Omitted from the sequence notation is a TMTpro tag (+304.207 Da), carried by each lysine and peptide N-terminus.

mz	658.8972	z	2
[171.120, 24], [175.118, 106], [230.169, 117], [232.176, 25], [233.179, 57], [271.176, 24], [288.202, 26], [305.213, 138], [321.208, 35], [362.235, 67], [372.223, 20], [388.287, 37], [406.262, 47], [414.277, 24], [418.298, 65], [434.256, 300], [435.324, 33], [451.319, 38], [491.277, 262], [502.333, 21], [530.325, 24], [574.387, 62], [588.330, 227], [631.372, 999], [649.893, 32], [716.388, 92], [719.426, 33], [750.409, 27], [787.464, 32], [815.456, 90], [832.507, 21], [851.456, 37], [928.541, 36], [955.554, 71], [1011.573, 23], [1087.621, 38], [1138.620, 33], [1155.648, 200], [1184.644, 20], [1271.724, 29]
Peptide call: GPAEGVLTLR, very strong, 99%
PTMs: only the fixed ones; Chemical formula: C52[13C]7H102N14[15N]2O17; Calculated mass: 1315.7784 Da; Intensity explained: 22%; From protein: Epidermal growth factor receptor kinase substrate 8-like protein 2 (Eps8l2, Q99K30)
Annotated peaks:
[171.120, 24] ?, [175.118, 106] y1, [230.169, 117] ?, [232.176, 25] ?, [233.179, 57] ?, [271.176, 24] y2-NH3, [288.202, 26] y2, [305.213, 138] whole tag, [321.208, 35] ?, [362.235, 67] b1, [372.223, 20] y3-NH3, [388.287, 37] ?, [406.262, 47] ?, [414.277, 24] ?, [418.298, 65] ?, [434.256, 300] ?, [435.324, 33] ?, [451.319, 38] ?, [491.277, 262] ?, [502.333, 21] y4, [530.325, 24] b3, [574.387, 62] ?, [588.330, 227] ?, [631.372, 999] ?, [649.893, 32] p-H2O^2, [716.388, 92] b5, [719.426, 33] ?, [750.409, 27] ?, [787.464, 32] y7, [815.456, 90] b6, [832.507, 21] ?, [851.456, 37] ?, [928.541, 36] b7, [955.554, 71] y9, [1011.573, 23] b8-H2O, [1087.621, 38] ?, [1138.620, 33] ?, [1155.648, 200] ?, [1184.644, 20] ?, [1271.724, 29] ?

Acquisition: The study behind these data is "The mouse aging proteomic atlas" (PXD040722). Source species: Mus musculus. Digestion: trypsin. The spectra were recorded on Orbitrap Fusion Lumos.